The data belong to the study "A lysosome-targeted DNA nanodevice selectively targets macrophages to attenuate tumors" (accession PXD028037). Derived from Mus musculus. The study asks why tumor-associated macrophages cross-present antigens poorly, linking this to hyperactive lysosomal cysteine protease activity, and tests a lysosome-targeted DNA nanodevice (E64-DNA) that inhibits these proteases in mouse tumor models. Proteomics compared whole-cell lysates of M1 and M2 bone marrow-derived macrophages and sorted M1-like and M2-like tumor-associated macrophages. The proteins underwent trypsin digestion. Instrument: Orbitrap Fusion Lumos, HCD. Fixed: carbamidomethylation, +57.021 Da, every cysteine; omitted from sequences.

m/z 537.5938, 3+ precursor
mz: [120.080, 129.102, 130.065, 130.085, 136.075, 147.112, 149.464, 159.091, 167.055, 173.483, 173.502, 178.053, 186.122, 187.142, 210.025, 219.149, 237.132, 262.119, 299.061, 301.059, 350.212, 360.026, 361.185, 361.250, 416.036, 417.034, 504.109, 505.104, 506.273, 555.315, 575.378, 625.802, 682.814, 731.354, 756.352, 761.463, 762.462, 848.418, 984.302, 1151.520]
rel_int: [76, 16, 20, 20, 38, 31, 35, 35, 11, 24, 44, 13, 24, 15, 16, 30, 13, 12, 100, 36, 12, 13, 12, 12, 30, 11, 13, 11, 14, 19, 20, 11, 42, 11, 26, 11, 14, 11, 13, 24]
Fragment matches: 147.112 [y1], 1151.520 [y9], 625.802 [y10^2+], 682.814 [y11^2+], 756.352 [y12^2+], 361.185 [b3], 129.102 [y1-18], 130.085 [y1-17], 219.149 [a2], 120.080 [F immonium], 136.075 [Y immonium]
Ranked matches:
* VFNVFCLYGNVEK with a sodium ion in place of a proton (+21.982 Da) (unlocalised) (0.40)
Observed mass: 1609.760 Da